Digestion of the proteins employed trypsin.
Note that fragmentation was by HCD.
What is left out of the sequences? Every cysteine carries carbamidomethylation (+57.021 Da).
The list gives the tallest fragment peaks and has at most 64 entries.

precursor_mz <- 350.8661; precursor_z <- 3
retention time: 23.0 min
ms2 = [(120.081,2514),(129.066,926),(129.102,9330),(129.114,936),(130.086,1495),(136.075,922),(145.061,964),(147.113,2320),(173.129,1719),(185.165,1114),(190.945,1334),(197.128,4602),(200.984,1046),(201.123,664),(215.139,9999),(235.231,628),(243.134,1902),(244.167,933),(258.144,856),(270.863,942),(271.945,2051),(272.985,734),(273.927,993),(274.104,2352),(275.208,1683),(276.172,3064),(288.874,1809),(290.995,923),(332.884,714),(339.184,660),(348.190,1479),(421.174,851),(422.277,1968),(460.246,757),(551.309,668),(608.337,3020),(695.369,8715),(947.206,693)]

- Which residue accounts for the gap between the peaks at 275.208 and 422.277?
  Gap: 147.069 | Match: phenylalanine (F) | Residue mass: 147.068

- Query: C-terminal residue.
  Residue: lysine (K).

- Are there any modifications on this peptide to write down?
  None.

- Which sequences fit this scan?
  {"LEISGEFKK": "very high"}

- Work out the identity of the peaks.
  120.08 imm. F; 129.10 y1-H2O+; 130.09 y1-NH3+; 145.06 internal-SG; 147.11 y1+; 173.13 internal-IS-CO; 201.12 internal-IS; 215.14 a2+; 243.13 b2+; 258.14 internal-ISG; 274.10 internal-SGE; 275.21 y2+; 276.17 internal-FK; 339.18 y6-H2O++; 348.19 y6++; 421.17 internal-SGEF; 422.28 y3+; 460.25 y8-H2O++; 608.34 y5+; 695.37 y6+

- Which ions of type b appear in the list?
  b2.